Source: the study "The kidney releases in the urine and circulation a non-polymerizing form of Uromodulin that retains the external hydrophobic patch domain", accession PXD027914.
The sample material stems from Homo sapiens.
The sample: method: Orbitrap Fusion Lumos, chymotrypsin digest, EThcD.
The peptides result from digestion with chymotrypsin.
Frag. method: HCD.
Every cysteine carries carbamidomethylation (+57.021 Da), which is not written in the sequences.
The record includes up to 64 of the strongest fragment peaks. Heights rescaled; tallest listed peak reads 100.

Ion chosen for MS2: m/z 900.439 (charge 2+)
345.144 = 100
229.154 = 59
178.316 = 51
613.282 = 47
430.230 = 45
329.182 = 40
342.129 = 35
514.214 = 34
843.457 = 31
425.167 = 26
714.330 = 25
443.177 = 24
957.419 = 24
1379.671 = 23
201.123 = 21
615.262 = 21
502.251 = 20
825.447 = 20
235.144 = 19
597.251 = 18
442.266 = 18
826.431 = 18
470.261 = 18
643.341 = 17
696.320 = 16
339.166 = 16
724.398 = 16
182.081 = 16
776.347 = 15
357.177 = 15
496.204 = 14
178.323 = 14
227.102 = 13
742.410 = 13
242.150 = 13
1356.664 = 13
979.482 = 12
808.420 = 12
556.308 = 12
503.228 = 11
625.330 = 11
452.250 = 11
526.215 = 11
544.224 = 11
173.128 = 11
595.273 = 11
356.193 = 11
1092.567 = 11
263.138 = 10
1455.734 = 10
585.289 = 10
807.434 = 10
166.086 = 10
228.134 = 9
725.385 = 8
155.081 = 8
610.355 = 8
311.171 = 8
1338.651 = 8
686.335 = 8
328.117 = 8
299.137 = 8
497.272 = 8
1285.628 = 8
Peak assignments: y1 (182.08); y2 (345.14); y8 (957.42); b2 (201.12); b3 (329.18); b4 (442.27); b5 (556.31); b6 (643.34); b7 (742.41); b8 (843.46); b12 (1285.63); b13 (1356.66); b14 (1455.73); b3-H2O (311.17); b6-H2O (625.33); b7-H2O (724.40); b7-NH3 (725.39); b8-H2O (825.45); b8-NH3 (826.43); b13-H2O (1338.65); a2 (173.13); int PED (342.13); int QLN (356.19); int TPED (443.18); int PEDTA (514.21); int PEDTAV (613.28)
Putative peptide: SLQLNSVTPEDTAVYY
Probability: 99%
Also possible: n/a
PTMs: none | Elemental formula: C80H122N18O29 | Theoretical neutral mass: 1798.8625 Da | Cleavages seen: 11 of 15 | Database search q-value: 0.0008 | Protein: Immunoglobulin heavy variable 6-1 (IGHV6-1, A0A0B4J1U7) | Location: 103-118